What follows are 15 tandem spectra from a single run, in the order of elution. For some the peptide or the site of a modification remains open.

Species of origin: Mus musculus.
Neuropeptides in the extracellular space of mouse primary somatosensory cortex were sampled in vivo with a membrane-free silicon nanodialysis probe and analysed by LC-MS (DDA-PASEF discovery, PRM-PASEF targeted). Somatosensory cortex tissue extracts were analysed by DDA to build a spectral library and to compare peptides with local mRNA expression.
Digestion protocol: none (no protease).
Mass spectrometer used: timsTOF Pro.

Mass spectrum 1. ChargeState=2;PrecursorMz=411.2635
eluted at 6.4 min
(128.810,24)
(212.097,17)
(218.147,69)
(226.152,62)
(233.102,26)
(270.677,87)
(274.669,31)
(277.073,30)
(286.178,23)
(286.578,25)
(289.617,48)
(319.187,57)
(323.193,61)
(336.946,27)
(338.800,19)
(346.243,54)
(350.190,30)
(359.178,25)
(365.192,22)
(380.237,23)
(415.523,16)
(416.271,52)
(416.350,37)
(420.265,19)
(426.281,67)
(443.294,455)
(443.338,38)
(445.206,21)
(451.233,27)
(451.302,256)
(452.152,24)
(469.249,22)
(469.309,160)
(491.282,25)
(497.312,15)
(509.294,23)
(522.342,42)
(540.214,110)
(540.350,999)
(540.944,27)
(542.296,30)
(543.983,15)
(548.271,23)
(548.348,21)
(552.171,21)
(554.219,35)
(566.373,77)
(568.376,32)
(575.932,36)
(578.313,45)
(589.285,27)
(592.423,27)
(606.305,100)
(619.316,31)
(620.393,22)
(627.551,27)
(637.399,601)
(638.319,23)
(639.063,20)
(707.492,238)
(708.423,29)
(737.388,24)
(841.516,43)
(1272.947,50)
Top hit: LAPPPKKA, probability 95%
Explained intensity: 54%; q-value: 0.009; Protein match: Astrocytic phosphoprotein PEA-15 (Pea15, Q62048); Location: 123-130
Peak labels:
ion	m/z
y5+	540.350
y6+	637.399
y4+	443.294
int. PPKK	451.302
y5++	270.677
y2+	218.147
int. PK	226.152
y3+	346.243
int. PPPKK	548.348

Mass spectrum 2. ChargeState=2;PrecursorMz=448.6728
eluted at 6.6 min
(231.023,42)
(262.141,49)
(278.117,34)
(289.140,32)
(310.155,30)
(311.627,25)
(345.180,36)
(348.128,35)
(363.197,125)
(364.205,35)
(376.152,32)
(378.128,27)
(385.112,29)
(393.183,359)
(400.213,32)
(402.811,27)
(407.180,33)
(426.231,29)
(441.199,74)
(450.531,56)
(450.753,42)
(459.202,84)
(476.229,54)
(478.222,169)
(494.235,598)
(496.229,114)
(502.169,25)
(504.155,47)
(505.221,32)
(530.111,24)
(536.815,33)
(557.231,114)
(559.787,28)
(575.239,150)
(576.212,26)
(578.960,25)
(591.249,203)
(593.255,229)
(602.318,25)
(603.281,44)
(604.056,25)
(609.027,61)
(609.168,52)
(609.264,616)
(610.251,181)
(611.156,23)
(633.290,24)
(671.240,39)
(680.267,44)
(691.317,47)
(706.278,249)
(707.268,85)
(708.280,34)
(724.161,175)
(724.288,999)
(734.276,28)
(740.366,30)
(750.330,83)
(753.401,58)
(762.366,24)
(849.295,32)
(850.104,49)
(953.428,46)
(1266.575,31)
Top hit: GDDDTSRM, probability 95%
Explained intensity: 46%; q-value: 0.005; Protein match: Heat shock protein HSP 90-alpha (Hsp90aa1, P07901); Location: 722-729
Peak labels:
ion	m/z
y6+	724.288
y5+	609.264
y4+	494.235
y6-H2O+	706.278
y5-H2O+	591.249
y6-NH3+	707.268
y4-H2O+	476.229
b5+	504.155

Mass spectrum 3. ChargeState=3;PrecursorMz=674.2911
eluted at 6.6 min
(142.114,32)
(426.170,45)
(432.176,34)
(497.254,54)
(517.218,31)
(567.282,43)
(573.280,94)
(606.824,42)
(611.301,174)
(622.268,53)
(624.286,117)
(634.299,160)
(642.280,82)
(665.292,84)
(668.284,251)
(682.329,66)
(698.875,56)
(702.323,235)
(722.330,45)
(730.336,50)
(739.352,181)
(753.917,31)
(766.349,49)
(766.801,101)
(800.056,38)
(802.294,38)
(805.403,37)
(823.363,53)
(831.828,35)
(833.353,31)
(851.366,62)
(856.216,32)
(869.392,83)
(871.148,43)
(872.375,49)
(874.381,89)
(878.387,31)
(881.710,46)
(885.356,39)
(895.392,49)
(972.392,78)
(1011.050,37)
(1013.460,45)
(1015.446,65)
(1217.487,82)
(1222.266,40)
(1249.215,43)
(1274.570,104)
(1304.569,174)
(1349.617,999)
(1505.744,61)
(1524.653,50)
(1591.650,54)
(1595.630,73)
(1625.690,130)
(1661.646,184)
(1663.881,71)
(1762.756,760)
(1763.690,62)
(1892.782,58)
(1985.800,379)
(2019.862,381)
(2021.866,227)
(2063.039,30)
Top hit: EETEEERSYEGANGRQH, probability 90%
Explained intensity: 30%; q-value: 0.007; Protein match: Secretogranin-1 (Chgb, P16014); Location: 401-417
Peak labels:
ion	m/z
y15+	1762.756
precursor-H2O+++	668.284
y12++	702.323
y7+	739.352
y5+	611.301
y11+	1274.570
b8-H2O+	972.392
y6+	682.329
y8-NH3+	851.366
y4+	497.254
y9-H2O+	1013.460
y7-NH3+	722.330
b7-H2O+	885.356

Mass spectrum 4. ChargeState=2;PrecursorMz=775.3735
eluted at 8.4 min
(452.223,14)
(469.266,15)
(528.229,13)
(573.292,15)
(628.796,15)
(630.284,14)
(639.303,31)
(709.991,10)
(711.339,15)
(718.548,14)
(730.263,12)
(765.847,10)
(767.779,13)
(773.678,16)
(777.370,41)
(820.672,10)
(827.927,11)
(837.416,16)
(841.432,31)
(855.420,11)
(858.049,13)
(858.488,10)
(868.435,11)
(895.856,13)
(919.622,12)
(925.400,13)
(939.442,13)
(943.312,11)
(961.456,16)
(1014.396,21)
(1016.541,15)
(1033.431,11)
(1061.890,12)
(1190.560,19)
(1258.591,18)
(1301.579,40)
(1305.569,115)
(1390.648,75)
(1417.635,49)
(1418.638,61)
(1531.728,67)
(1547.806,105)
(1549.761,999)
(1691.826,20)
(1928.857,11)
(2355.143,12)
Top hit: YKDSSKQDESHLL, probability 45% / something else, probability 55%
Peak labels:
ion	m/z
b11+	1305.569
b12+	1418.638
y11+	1258.591
b7+	837.416

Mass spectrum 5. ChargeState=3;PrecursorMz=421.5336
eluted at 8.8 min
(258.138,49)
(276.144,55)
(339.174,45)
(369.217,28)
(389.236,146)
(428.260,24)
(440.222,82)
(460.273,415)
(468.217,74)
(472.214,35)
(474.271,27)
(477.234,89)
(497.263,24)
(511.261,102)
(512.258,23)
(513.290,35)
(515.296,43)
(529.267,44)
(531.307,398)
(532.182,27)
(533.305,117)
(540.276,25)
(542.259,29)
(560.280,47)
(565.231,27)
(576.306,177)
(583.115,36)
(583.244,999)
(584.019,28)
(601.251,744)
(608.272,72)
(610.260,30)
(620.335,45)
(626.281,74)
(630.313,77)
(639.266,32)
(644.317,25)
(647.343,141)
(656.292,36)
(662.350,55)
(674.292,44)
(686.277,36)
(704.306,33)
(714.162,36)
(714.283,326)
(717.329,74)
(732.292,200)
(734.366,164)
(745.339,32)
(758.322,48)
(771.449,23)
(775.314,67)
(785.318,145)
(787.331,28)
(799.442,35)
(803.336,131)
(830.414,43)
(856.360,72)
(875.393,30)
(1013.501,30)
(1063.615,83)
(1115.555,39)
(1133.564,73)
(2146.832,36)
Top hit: EAREDMAALEK, probability 90%
Explained intensity: 62%; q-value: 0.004
Peak labels:
ion	m/z
b5-H2O+	583.244
b5+	601.251
y4+	460.273
y5+	531.307
b6-H2O+	714.283
b6+	732.292
y3+	389.236
b7-H2O+	785.318
b7+	803.336
b4-H2O+	468.217
y10+	1133.564
b8-H2O+	856.360
y6+	662.350
y2-H2O+	258.138
b3-H2O+	339.174
y10-H2O+	1115.555
int. ARED	472.214

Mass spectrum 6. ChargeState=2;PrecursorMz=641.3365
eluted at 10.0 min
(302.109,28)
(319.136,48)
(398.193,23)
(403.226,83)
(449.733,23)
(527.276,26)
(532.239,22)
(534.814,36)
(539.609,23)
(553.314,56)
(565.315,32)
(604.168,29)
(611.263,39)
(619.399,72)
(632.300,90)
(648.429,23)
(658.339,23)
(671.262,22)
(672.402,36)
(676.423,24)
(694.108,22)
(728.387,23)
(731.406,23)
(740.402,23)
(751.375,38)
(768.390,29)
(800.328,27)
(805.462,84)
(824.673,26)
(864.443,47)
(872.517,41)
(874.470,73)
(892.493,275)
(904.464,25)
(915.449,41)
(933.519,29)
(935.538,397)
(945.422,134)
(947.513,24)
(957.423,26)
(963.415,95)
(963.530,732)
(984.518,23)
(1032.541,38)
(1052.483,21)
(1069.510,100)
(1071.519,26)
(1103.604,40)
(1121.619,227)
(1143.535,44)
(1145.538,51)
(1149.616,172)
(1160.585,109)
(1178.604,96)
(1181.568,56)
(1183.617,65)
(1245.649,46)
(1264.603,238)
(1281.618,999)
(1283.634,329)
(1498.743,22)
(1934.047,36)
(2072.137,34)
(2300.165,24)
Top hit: VLIRHGESAWN, probability 99%
Explained intensity: 39%; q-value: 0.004; Protein match: Phosphoglycerate mutase 1 (Pgam1, Q9DBJ1); Location: 7-17
Peak labels:
ion	m/z
b9+	963.530
a9+	935.538
b8+	892.493
a10+	1121.619
b10+	1149.616
y9+	1069.510
b7+	805.462
b5+	619.399
y2+	319.136
y2-NH3+	302.109
y7+	800.328
b6+	676.423
a6+	648.429
y9-NH3+	1052.483

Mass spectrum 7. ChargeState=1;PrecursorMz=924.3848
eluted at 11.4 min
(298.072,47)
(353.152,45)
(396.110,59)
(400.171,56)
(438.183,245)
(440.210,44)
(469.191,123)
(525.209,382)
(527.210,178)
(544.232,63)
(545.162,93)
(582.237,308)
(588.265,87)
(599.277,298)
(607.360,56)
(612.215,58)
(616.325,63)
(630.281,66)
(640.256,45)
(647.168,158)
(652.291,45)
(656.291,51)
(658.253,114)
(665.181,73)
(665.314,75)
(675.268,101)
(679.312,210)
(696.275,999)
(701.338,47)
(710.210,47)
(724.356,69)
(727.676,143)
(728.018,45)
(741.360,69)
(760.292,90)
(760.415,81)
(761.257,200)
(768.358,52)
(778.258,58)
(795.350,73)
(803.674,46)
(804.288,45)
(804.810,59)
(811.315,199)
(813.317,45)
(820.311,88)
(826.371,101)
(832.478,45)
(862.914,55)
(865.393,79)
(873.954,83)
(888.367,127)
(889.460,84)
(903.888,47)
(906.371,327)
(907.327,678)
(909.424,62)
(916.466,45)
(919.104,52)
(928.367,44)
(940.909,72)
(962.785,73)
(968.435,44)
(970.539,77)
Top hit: IDNGSGMCK, probability 98%
Explained intensity: 41%; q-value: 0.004; Protein match: Actin, cytoplasmic 2 (Actg1, P63260); Location: 10-18
Peak labels:
ion	m/z
y7+	696.275
y5+	525.209
precursor-H2O+	906.371
y6+	582.237
y4+	438.183
b8-NH3+	761.257
y8+	811.315
b6-NH3+	527.210
b7-NH3+	658.253
b7+	675.268
b6+	544.232

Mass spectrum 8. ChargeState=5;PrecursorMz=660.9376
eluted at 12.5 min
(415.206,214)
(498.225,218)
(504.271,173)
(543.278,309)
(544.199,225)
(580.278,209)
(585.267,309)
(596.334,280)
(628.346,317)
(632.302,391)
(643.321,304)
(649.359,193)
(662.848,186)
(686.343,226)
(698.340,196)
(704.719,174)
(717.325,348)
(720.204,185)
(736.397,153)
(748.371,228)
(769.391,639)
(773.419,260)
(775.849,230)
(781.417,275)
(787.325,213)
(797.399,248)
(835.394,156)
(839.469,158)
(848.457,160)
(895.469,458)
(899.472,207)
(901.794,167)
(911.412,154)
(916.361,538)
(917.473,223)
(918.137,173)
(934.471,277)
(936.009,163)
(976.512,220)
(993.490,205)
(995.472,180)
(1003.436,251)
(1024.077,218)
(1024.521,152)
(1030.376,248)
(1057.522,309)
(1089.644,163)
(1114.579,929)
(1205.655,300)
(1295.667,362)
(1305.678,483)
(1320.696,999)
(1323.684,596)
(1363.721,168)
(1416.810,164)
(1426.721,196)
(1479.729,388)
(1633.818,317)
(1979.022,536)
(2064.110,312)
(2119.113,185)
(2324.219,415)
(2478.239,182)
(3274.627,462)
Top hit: unassigned

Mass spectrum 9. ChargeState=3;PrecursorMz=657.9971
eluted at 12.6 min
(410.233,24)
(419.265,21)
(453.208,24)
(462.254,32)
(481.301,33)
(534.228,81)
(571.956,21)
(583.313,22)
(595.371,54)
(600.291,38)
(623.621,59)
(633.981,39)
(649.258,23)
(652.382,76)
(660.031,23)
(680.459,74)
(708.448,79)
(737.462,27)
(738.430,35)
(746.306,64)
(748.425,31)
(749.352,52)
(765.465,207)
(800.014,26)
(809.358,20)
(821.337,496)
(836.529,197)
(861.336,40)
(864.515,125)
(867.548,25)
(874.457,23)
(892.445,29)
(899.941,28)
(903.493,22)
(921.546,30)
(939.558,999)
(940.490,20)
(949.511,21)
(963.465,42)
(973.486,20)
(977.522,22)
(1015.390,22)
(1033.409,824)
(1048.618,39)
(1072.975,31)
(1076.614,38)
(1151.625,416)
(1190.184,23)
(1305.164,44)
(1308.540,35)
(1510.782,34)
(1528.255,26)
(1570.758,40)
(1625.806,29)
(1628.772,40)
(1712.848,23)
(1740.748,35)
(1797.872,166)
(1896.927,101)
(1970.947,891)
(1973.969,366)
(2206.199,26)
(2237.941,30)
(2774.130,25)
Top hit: TADFRDDPDPRKVNLGVG, probability 60% / something else, probability 40%
Peak labels:
ion	m/z
y9+	939.558
b9+	1033.409
b7+	821.337
y11+	1151.625
b16+	1797.872
b17+	1896.927
int. DFRD	534.228
b9-H2O+	1015.390

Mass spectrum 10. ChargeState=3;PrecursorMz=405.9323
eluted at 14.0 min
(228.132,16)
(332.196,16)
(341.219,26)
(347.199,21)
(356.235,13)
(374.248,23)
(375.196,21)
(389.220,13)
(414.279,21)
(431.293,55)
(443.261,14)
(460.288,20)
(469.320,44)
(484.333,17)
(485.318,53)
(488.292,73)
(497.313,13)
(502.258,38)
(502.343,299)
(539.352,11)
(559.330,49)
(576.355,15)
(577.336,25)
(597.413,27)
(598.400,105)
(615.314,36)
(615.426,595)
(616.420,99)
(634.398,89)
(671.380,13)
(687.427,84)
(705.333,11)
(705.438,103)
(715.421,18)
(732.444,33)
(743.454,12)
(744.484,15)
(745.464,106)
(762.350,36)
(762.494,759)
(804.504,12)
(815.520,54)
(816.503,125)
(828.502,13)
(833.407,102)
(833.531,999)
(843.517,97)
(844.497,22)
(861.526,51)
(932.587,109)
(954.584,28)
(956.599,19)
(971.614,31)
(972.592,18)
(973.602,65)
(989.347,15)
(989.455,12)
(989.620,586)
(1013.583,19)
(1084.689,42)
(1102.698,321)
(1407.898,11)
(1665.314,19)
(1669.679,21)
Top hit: ILGVAFLARKK, probability 98%
Explained intensity: 72%; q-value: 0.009; Protein match: Cell cycle exit and neuronal differentiation protein 1 (Cend1, Q9JKC6); Location: 139-149
Peak labels:
ion	m/z
y7+	833.531
y6+	762.494
y5+	615.426
y9+	989.620
y10+	1102.698
y4+	502.343
y7-NH3+	816.503
y6-NH3+	745.464
y5-NH3+	598.400
int. FLAR	488.292
y4-NH3+	485.318
int. LARK	469.320
int. LGVA	341.219
y3-NH3+	414.279
y9-NH3+	972.592
y4-H2O+	484.333
int. GVA	228.132
int. AFL	332.196

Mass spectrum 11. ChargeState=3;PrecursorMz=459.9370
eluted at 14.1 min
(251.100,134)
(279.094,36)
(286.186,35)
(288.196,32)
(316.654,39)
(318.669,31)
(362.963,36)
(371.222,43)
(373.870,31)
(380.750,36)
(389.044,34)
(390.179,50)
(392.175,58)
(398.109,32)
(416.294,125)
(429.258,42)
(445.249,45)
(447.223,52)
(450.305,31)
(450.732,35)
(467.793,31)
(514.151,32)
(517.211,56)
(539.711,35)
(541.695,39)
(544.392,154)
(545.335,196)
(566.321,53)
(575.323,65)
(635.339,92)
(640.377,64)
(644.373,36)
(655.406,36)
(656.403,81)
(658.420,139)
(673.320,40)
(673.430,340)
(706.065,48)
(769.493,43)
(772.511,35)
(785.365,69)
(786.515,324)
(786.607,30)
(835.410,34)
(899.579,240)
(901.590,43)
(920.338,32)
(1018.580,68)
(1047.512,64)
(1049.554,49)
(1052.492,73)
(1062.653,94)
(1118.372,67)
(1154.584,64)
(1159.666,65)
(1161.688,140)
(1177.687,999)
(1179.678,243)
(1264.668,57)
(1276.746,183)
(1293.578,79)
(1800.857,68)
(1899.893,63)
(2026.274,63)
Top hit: TVDYLLEKLRK, probability 99%
Explained intensity: 46%; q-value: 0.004
Peak labels:
ion	m/z
y9+	1177.687
y5+	673.430
y6+	786.515
y10+	1276.746
y4+	544.392
int. DY-CO	251.100
y3+	416.294
y8+	1062.653
y5-NH3+	656.403
y9-H2O+	1159.666
y6-NH3+	769.493
int. DY	279.094
y2-NH3+	286.186
y7++	450.305

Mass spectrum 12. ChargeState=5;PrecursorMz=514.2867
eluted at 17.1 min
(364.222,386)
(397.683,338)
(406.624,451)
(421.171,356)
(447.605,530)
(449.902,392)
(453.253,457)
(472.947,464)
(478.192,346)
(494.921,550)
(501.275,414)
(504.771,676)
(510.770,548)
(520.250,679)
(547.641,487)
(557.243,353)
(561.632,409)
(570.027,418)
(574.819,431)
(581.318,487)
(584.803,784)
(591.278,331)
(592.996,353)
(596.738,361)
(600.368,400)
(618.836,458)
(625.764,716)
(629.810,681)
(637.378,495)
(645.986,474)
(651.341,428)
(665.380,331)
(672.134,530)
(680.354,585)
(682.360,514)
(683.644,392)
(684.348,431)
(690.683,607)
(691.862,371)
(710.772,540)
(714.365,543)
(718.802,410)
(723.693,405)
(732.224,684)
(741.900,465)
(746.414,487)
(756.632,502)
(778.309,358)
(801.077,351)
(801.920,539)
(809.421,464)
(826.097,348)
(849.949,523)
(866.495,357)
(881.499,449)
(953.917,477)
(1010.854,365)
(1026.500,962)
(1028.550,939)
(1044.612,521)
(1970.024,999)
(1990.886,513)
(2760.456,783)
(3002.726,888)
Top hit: no confident match

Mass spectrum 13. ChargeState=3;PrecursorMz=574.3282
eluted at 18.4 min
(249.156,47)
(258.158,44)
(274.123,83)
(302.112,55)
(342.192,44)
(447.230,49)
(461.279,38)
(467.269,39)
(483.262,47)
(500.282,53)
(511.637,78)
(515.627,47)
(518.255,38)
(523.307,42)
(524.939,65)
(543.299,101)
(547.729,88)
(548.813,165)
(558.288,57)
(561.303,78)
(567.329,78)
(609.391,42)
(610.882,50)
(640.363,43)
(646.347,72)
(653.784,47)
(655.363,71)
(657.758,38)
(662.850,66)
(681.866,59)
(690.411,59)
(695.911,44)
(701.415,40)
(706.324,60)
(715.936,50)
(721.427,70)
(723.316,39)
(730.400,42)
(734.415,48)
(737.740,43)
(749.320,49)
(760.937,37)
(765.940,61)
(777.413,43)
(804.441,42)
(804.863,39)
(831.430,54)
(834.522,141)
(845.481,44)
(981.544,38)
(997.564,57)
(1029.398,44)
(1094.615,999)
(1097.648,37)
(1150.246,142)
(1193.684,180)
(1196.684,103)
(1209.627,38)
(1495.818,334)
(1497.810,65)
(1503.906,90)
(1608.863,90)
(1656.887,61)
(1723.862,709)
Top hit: ILDWVPYINGKFKK, probability 90%
Explained intensity: 29%; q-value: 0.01; Protein match: Cytochrome b-c1 complex subunit 10 (Uqcr11, Q9CPX8); Location: 41-54
Peak labels:
ion	m/z
y9+	1094.615
y10+	1193.684
y7+	834.522
y6+	721.427
y11-NH3++	681.866
y8+	997.564
int. NGKF	447.230
b3+	342.192
y13++	804.441
int. GKFK	461.279

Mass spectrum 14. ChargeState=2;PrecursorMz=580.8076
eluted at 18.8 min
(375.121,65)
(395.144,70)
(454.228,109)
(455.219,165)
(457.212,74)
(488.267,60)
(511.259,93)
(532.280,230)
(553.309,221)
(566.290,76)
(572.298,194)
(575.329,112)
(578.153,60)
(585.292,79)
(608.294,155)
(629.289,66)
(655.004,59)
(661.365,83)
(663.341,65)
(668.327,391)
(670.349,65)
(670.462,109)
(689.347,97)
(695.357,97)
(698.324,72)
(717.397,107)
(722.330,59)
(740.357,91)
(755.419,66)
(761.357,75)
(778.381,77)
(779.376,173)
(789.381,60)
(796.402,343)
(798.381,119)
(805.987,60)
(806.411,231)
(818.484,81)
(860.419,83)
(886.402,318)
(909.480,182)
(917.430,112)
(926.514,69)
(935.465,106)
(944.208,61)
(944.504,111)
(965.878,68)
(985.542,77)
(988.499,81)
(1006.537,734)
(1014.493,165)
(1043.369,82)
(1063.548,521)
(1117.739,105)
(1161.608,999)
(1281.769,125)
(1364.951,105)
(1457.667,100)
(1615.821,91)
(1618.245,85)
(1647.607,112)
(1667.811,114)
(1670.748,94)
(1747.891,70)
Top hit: PGPLQDMFKK, probability 99%
Explained intensity: 42%; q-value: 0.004
Peak labels:
ion	m/z
y8+	1006.537
y9+	1063.548
y5+	668.327
y6+	796.402
b8+	886.402
y9++	532.280
y4+	553.309
precursor-NH3++	572.298
y7+	909.480
y6-NH3+	779.376
b9+	1014.493
b6+	608.294
int. PLQD	454.228
y8-H2O+	988.499
y6-H2O+	778.381

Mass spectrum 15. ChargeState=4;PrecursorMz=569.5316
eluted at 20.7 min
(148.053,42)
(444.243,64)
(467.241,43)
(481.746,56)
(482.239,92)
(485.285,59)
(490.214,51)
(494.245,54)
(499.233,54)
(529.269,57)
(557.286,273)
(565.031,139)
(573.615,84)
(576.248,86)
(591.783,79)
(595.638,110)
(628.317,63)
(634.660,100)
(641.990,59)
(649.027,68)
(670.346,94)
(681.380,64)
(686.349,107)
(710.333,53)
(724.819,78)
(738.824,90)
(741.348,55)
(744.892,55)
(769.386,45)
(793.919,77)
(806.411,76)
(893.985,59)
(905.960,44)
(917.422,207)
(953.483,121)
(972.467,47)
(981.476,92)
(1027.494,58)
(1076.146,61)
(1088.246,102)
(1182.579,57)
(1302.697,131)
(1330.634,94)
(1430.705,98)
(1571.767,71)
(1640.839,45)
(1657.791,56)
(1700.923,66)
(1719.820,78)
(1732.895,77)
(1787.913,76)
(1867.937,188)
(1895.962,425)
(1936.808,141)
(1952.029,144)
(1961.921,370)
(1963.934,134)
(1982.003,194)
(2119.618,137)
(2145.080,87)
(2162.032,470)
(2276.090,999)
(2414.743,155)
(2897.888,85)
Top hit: (ac)-ASLKDLEGKWRLMESHGFE, probability 75% / something else, probability 25%
Peak labels:
ion	m/z
y18+	2162.032
y16+	1961.921
b5+	557.286
y15++	917.422
precursor-H2O++++	565.031
b17-NH3+	1963.934
b16-H2O++	953.483
y16++	981.476
y18-NH3+	2145.080
y5+	576.248
y14+++	573.615
int. SLKD	444.243
b16+++	641.990
y11++	710.333
y16-H2O++	972.467